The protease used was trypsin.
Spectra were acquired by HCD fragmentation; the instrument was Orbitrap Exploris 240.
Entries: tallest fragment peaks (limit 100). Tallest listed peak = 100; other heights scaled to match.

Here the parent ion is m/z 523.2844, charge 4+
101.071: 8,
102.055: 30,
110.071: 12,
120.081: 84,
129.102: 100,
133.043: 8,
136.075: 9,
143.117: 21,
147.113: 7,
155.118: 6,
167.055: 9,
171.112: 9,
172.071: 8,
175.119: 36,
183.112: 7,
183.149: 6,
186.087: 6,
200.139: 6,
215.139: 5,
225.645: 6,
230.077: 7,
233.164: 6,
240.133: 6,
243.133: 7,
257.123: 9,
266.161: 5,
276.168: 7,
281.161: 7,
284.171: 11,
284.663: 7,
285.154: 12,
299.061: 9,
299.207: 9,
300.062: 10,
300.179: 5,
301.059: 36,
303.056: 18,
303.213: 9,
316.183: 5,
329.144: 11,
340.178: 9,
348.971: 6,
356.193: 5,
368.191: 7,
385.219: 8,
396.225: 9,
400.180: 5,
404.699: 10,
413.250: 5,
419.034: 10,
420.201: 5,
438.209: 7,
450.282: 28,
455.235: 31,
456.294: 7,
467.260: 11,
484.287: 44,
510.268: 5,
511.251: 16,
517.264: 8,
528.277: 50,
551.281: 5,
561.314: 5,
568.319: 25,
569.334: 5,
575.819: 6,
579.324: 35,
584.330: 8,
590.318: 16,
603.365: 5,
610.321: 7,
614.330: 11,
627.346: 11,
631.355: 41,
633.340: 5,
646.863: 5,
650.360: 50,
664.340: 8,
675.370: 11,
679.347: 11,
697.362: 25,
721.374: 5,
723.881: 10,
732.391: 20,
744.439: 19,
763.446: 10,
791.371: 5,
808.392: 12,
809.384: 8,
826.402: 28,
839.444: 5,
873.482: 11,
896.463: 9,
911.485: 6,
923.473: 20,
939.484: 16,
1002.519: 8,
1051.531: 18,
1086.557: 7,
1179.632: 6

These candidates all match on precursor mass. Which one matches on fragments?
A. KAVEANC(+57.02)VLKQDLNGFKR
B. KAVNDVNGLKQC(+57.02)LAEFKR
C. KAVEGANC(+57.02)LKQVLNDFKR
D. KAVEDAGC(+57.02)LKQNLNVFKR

B = KAVNDVNGLKQC(+57.02)LAEFKR.

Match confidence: 99%
Annotation:
  175.119 y1
  303.213 y2
  450.282 y3
  225.645 y3^2
  579.324 y4
  650.360 y5
  763.446 y6
  923.473 y7
  1051.531 y8
  1179.632 y9
  590.318 y9^2
  646.863 y10^2
  675.370 y11^2
  732.391 y12^2
  839.444 y14^2
  896.463 y15^2
  200.139 b2
  299.207 b3
  413.250 b4
  528.277 b5
  627.346 b6
  911.485 b9
  584.330 b11^2
  664.340 b12^2
  561.314 y4-H2O
  281.161 y4-H2O^2
  633.340 y5-NH3
  517.264 y8-H2O^2
  723.881 y12-NH3^2
  183.112 b2-NH3
  396.225 b4-NH3
  510.268 b5-H2O
  511.251 b5-NH3
  610.321 b6-NH3
  575.819 b11-NH3^2
  143.117 internal AV-CO
  171.112 internal AV
  172.071 internal NG
  230.077 internal ND
  276.168 internal FK
  285.154 internal AVN
  329.144 internal VND
  400.180 internal AVND
  101.071 imm. Q
  102.055 imm. E
  120.081 imm. F
  133.043 imm. C(cam)